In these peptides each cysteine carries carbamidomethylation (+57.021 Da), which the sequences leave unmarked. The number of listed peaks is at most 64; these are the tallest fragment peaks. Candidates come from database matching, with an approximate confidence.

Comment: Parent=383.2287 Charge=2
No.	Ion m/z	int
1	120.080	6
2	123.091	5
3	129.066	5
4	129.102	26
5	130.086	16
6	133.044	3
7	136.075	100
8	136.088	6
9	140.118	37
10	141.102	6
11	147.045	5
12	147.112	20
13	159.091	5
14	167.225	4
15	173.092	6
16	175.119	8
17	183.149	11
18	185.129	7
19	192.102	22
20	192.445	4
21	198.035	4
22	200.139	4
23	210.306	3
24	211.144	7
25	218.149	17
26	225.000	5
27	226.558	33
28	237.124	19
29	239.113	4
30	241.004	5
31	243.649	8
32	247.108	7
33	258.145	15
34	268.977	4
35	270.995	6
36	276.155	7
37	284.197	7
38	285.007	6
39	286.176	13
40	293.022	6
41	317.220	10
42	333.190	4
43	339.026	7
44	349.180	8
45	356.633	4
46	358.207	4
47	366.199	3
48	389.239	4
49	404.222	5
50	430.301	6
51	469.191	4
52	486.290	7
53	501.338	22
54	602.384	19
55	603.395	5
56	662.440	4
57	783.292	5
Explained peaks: 129.102 y1-H2O | 130.086 y1-NH3 | 136.075 imm. Y | 147.112 y1 | 200.139 y2-H2O | 218.149 y2 | 237.124 a2 | 247.108 b2-H2O | 284.197 int ALV | 286.176 int TAL | 317.220 y3 | 430.301 y4 | 501.338 y5 | 602.384 y6
Putative peptide: YTALVAK (confidence 0.99)
Modified residues: none
Chemical formula: C36H60N8O10
Monoisotopic mass: 764.4432 Da
Bonds covered: 6 of 6
Precursor neutral mass: 764.443 Da
Order not fixed by the main ion series: none

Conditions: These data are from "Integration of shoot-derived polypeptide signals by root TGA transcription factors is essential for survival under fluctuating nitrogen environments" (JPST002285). The sample material stems from Arabidopsis thaliana. The proteins were cleaved with trypsin. These are HCD spectra acquired on Orbitrap Exploris 480.